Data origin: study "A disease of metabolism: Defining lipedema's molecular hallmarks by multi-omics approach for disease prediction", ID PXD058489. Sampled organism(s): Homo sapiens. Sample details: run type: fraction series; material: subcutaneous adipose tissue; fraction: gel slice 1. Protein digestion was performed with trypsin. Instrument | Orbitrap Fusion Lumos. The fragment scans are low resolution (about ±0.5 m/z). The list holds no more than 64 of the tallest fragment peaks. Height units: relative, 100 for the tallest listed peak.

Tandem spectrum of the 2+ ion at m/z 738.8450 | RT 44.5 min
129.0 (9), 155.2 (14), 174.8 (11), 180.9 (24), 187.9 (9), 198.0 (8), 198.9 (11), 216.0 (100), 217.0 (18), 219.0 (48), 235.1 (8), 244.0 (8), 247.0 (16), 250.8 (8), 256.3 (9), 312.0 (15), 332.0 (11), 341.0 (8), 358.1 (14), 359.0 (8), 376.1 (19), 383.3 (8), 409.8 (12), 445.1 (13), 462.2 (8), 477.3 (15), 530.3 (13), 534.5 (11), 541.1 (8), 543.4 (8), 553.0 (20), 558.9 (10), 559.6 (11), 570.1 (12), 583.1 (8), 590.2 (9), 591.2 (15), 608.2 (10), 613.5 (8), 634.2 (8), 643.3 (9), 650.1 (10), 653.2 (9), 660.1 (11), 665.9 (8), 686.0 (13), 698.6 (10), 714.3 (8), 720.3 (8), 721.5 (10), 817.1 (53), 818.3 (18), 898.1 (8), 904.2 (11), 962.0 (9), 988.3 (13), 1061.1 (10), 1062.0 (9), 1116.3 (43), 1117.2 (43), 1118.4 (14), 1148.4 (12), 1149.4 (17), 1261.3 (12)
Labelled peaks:
- y3 +QTK, 376.1
- y4 +T, 477.3
- y5 +N, 591.2
- y6 +E, 720.3
- y7 +P, 817.1
- y10 +SED, 1148.4
- b2 +SQ, 216.0
- b6, 660.1
- y1-H2O, 129.0
- y3-H2O, 358.1
- b2-H2O, 198.0
- b2-NH3, 198.9
- b3-NH3, 312.0
- y7 13C, 818.3
Top hit: SQISEDPENTQTK
Chance of being right: 99%
Molecular formula: C59H97N17O27 | Mass error: +1.0 ppm | Matched intensity: 33% | Taxon: Homo sapiens | Order taken from the database: S1-Q2, S4-D6, Q11-K13